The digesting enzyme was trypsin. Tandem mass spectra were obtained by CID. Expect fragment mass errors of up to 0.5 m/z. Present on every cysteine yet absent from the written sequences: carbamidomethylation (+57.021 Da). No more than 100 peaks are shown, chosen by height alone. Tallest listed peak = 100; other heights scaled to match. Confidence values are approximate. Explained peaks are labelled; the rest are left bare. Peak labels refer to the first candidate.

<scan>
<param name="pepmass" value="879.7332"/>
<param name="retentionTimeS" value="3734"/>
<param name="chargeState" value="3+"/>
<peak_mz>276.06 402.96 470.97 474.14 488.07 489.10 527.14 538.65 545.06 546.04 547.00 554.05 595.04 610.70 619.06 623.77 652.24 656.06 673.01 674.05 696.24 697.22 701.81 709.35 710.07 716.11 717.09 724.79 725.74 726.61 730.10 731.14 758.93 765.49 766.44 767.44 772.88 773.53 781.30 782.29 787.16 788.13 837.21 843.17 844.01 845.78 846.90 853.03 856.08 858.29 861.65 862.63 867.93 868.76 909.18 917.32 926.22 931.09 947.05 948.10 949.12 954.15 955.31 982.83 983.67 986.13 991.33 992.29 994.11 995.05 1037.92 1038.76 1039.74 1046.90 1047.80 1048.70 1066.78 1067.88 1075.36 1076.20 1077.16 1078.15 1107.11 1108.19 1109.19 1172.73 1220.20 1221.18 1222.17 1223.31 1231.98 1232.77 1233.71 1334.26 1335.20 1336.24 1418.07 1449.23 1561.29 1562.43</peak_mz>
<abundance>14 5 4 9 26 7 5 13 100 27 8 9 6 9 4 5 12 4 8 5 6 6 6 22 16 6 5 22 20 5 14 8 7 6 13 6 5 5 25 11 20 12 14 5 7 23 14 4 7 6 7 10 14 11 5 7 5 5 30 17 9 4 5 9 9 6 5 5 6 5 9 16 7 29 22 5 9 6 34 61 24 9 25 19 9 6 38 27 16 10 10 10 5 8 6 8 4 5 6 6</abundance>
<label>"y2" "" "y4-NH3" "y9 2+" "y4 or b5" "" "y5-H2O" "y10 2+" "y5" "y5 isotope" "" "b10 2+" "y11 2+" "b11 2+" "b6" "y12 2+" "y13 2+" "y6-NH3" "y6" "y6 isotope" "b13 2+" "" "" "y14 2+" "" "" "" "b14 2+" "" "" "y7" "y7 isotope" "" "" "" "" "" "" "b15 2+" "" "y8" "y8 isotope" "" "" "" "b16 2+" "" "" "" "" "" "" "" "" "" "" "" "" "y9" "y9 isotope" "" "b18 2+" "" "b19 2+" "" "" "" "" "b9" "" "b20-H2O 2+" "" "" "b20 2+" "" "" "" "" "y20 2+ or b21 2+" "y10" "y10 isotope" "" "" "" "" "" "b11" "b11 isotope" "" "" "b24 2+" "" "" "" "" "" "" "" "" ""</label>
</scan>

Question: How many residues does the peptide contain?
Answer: 25 residues long.

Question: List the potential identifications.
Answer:
1) LPGYGMCTNIINGGLECGGQGPDTR: high

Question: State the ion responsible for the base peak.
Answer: The peak at m/z 545.06 is the ion y5, which here means the last 5 residues (GPDTR), charge 1+.